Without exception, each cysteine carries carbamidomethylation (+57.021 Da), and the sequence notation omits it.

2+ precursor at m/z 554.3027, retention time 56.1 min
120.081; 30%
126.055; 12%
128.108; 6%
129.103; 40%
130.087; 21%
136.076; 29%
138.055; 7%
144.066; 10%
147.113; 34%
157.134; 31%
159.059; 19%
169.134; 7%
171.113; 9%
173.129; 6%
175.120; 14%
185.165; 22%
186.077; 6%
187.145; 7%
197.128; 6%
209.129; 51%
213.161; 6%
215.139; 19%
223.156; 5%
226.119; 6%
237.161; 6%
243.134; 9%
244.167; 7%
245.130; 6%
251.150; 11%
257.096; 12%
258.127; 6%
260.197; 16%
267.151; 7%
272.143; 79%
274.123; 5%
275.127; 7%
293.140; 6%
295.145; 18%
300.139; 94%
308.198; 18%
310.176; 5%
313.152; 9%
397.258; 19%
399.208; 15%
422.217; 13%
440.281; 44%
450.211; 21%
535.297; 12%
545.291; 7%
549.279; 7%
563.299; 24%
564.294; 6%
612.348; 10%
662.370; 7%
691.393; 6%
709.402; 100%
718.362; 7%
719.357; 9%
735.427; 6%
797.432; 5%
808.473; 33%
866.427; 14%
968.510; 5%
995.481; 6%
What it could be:
1. (+26.02)-ICVPSQHLK, 0.90
Modified residues: an acetaldehyde adduct on the N-terminus; Calculated monoisotopic mass: 1106.5906 Da; Mass error: +0.2 ppm; Protein: Transferrin (692564, O97158); Order taken from the database: S5-Q6
Peak assignments: 147.11 = y1, 260.20 = y2, 397.26 = y3, 612.35 = y5, 709.40 = y6, 808.47 = y7, 968.51 = y8, 300.14 = b2, 399.21 = b3, 129.10 = y1-18, 130.09 = y1-17, 691.39 = y6-18, 272.14 = a2, 313.15 = int(PSQ), 450.21 = int(PSQH), 563.30 = int(PSQHL)

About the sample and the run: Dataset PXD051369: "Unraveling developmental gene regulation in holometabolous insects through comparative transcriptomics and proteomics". This one is from Bombyx mori. Sample conditions: material: whole animal; time: pupa, day 3 post-pupation; stage: pupa. Proteins were digested with trypsin. Instrument: Orbitrap Exploris 480 (fragmentation by HCD).